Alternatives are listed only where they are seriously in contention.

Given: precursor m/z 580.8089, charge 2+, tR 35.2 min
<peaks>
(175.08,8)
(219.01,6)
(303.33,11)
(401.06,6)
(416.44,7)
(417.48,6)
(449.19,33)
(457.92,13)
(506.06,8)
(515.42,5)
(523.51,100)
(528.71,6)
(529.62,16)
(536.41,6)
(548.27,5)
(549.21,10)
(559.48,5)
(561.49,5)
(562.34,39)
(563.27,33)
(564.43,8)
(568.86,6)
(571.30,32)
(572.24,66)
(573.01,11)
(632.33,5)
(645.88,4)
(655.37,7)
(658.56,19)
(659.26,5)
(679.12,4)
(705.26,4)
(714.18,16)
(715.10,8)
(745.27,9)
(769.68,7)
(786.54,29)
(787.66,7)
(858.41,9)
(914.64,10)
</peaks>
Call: DMQQELLKR - near certain, 99%
Modifications: none
Mass error: +1.1 ppm
Share of listed intensity explained: 52%
Protein: Uncharacterized protein (Tb10.61.3130, Q388M0)
Protein positions: 592-600
Residues whose order the peaks leave open: none
Annotated peaks: 175.08 y1, 303.33 y2, 416.44 y3, 529.62 y4, 658.56 y5, 786.54 y6, 914.64 y7, 457.92 y7^2, 523.51 y8^2, 632.33 b5, 745.27 b6, 858.41 b7, 572.24 precursor-18^2, 787.66 y6 13C

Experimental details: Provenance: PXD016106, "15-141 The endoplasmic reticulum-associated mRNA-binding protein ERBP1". The origin of the sample is Trypanosoma brucei. Tandem affinity purification of TAP-ERBP1 (IgG sepharose, TEV cleavage, calmodulin column, EGTA elution) from bloodstream-form T. brucei; co-purifying proteins analysed by LC-MS on an LTQ Orbitrap; label-free quantification. Proteins were cut into peptides with trypsin. Instrument used: LTQ Orbitrap. Fragmentation used: CID. Low-resolution MS/MS; allow 0.5 m/z on fragment masses.